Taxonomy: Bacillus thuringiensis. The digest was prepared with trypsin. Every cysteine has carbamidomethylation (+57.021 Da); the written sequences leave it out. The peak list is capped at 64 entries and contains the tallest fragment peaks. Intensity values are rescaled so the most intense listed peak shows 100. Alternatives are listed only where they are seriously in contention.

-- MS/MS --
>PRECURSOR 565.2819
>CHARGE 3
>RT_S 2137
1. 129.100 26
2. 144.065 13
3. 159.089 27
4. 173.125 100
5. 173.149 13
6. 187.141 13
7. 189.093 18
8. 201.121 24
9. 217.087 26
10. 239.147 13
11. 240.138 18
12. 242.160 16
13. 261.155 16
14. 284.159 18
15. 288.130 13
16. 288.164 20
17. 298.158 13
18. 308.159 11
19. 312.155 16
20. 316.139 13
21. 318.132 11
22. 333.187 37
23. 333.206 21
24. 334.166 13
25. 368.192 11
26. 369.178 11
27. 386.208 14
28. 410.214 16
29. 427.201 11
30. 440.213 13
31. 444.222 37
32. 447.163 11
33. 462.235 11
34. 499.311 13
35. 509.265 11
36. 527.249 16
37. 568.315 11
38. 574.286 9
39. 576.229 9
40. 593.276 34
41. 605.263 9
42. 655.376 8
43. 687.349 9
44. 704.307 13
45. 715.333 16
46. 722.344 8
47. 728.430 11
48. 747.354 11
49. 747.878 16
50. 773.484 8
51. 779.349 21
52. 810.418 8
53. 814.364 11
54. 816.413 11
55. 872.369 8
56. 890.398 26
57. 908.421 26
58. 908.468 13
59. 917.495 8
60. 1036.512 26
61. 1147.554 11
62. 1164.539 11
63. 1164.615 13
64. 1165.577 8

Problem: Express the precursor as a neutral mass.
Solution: The value is 1692.824 Da, the product of (m/z − 1.00728) and 3.

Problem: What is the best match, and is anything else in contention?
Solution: SLDTIQKEWMEWK
How sure: very high

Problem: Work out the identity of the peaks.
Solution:
a2	173.13
y2	333.19
y3-H2O	444.22
y4	593.28
imm(W)	159.09
y6-H2O	890.40
y7	1036.51
y1-H2O	129.10
b2	201.12
y5	779.35
y4-H2O^2+	288.13
int. EWM	447.16
y3	462.24
y11^2+	747.35
y8	1164.54

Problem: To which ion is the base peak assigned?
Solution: Identity of m/z 173.125: a2 - the first 2 residues (SL), charge 1+, minus CO.

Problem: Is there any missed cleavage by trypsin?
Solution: 1 in total, after K7.

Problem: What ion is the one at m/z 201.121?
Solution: You are looking at b2 at m/z 201.121, which corresponds to the first 2 residues (SL), charge 1+.